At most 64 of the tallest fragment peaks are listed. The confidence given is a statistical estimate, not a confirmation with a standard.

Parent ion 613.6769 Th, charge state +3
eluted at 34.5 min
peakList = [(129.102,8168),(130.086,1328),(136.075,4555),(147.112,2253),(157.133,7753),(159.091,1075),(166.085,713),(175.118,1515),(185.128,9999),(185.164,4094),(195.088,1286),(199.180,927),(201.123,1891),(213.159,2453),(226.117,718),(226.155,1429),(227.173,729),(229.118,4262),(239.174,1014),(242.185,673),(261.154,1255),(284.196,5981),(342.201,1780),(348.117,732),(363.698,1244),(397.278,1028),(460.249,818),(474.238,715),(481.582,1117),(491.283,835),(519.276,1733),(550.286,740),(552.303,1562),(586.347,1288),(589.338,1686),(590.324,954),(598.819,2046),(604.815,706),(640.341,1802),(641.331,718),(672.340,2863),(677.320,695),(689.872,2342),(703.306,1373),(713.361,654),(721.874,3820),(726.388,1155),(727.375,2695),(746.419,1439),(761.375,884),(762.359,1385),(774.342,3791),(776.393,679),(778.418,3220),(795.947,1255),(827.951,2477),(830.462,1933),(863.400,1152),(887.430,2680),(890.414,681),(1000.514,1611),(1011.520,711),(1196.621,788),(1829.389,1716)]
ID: ALVIVM(ox)GKEGVHGGTLNK (99%)
Mods: oxidation on M6 | Chemical formula: C80H139N23O24S | Intensity explained: 52% | Backbone bonds with an ion: 9 of 17 | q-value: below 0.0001 | Organism: Homo sapiens | Residues whose order the peaks leave open: A1-L2, G7-K8, E9-V11, H12-L16
Fragment ions: 129.102 y1-H2O+, 130.086 y1-NH3+, 147.112 y1+, 157.133 a2+, 185.128 b2+, 261.154 y2+, 284.196 b3+, 363.698 y7++, 397.278 b4+, 519.276 y15+++, 552.303 y16+++, 598.819 y12++, 640.341 y13-CH4SO++, 672.340 y13++, 689.872 y14-CH4SO++, 713.361 y14-NH3++, 721.874 y14++, 726.388 y7+, 746.419 y15-CH4SO++, 778.418 y15++, 795.947 y16-CH4SO++, 827.951 y16++, 1011.520 y10+

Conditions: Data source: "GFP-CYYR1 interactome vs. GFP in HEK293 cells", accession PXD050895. organism=Homo sapiens. Conditions of this sample: strain: HEK293; material: cell lysate; extract: GFP-Trap affinity pull-down. Protease: trypsin. Acquired on Q Exactive HF-X with HCD.